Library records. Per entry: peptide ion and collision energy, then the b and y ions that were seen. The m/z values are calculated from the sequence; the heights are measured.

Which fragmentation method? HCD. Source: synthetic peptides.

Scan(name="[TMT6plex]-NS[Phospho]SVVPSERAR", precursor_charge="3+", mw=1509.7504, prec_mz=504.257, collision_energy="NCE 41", msms={175.119: (480, "y1"), 201.632: (180, "y3(2+)"), 246.156: (130, "y2"), 266.154: (50, "y4(2+)"), 309.670: (30, "y5(2+)"), 344.213: (170, "b1"), 358.196: (1000, "y6(2+)"), 402.257: (70, "y3"), 407.730: (290, "y7(2+)"), 457.264: (60, "y8(2+)"), 500.780: (120, "y9(2+)"), 511.211: (60, "b2"), 531.300: (20, "y4"), 598.244: (50, "b3"), 618.332: (140, "y5"), 697.312: (90, "b4"), 715.385: (720, "y6"), 814.453: (80, "y7"), 913.521: (20, "y8")})

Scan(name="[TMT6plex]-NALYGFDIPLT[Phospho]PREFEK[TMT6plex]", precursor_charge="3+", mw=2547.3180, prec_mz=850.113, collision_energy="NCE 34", msms={344.213: (40, "b1"), 376.276: (90, "y1"), 415.250: (70, "b2"), 517.795: (1000, "y6(2+)"), 528.334: (120, "b3"), 652.387: (30, "y3"), 691.398: (70, "b4"), 713.371: (30, "y9(2+)"), 748.419: (30, "b5"), 769.913: (40, "y10(2+)"), 781.429: (20, "y4"), 895.488: (30, "b6"), 1010.514: (250, "b7"), 1034.583: (30, "y6"), 1123.599: (130, "b8")})

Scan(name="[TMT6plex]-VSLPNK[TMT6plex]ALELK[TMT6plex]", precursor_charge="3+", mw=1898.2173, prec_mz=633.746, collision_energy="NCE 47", msms={329.239: (600, "b1"), 376.276: (420, "y1"), 416.271: (1000, "b2"), 489.360: (310, "y2"), 529.355: (370, "b3"), 549.358: (100, "b6(2+)"), 580.394: (30, "y6(2+)"), 584.876: (90, "b7(2+)"), 618.402: (180, "y3"), 626.407: (10, "b4"), 637.416: (20, "y7(2+)"), 641.418: (70, "b8(2+)"), 685.942: (110, "y8(2+)"), 705.940: (50, "b9(2+)"), 731.486: (150, "y4"), 740.450: (70, "b5"), 742.484: (20, "y9(2+)"), 786.000: (20, "y10(2+)"), 802.524: (120, "y5"), 1370.877: (10, "y8")})

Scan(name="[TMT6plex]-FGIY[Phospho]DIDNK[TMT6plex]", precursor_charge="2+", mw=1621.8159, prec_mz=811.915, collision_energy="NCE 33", msms={376.276: (270, "y1"), 377.239: (440, "b1"), 434.260: (230, "b2"), 490.319: (1000, "y2"), 547.344: (140, "b3"), 605.346: (140, "y3"), 718.430: (390, "y4"), 790.374: (60, "b4"), 833.457: (60, "y5"), 905.401: (300, "b5"), 1018.485: (70, "b6"), 1076.486: (100, "y6"), 1133.512: (390, "b7"), 1189.570: (50, "y7"), 1246.592: (210, "y8"), 1247.555: (160, "b8")})

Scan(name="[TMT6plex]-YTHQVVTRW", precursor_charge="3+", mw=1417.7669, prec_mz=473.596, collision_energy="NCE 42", msms={205.097: (40, "y1"), 316.174: (100, "b3(2+)"), 361.198: (60, "y2"), 380.203: (190, "b4(2+)"), 393.234: (850, "b1"), 429.737: (20, "b5(2+)"), 462.246: (210, "y3"), 463.254: (60, "y7(2+)"), 494.281: (1000, "b2"), 561.314: (380, "y4"), 631.340: (280, "b3"), 660.383: (270, "y5"), 759.399: (20, "b4"), 788.441: (120, "y6")})

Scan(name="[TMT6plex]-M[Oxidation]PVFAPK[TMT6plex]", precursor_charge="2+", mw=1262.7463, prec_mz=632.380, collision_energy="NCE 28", msms={376.276: (100, "y1"), 377.206: (1000, "b1"), 473.328: (660, "y2"), 544.366: (170, "y3"), 573.327: (110, "b3"), 691.434: (240, "y4"), 720.395: (90, "b4"), 791.432: (150, "b5"), 887.555: (950, "y6")})

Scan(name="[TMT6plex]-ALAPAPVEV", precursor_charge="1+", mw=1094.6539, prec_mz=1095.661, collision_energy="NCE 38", msms={247.129: (40, "y2"), 301.207: (720, "b1"), 346.197: (20, "y3"), 414.291: (1000, "b2"), 443.250: (180, "y4"), 485.328: (940, "b3"), 514.287: (20, "y5"), 582.381: (120, "b4"), 611.340: (30, "y6"), 653.418: (190, "b5"), 682.377: (10, "y7"), 849.540: (20, "b7"), 978.582: (10, "b8")})

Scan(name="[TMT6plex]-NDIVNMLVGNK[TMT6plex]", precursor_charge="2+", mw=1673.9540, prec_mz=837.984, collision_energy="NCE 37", msms={344.213: (140, "b1"), 376.276: (160, "y1"), 459.240: (1000, "b2"), 490.319: (70, "y2"), 547.340: (240, "y3"), 572.324: (310, "b3"), 646.409: (140, "y4"), 671.393: (160, "b4"), 759.493: (60, "y5"), 785.435: (310, "b5")})

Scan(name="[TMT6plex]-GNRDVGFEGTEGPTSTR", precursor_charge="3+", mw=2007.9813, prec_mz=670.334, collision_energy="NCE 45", msms={175.119: (819, "y1"), 276.167: (157, "y2"), 279.172: (120, "b3(2+)"), 281.153: (36, "y5(2+)"), 287.192: (133, "b1"), 336.685: (626, "b4(2+)"), 363.199: (169, "y3"), 386.219: (36, "b5(2+)"), 401.235: (193, "b2"), 414.730: (120, "b6(2+)"), 464.246: (145, "y4"), 488.264: (133, "b7(2+)"), 552.785: (241, "b8(2+)"), 557.336: (36, "b3"), 561.299: (217, "y5"), 581.296: (265, "b9(2+)"), 618.321: (1000, "y6"), 631.820: (181, "b10(2+)"), 672.363: (108, "b4"), 696.341: (193, "b11(2+)"), 724.852: (241, "b12(2+)"), 747.363: (193, "y7"), 771.431: (12, "b5"), 773.378: (36, "b13(2+)"), 828.453: (72, "b6"), 848.411: (96, "y8"), 905.432: (361, "y9"), 917.942: (24, "b16(2+)"), 975.521: (36, "b7"), 1034.475: (133, "y10"), 1104.564: (48, "b8"), 1161.585: (48, "b9"), 1181.543: (48, "y11"), 1238.565: (133, "y12"), 1337.633: (60, "y13"), 1391.675: (24, "b11"), 1448.697: (24, "b12"), 1452.660: (36, "y14")})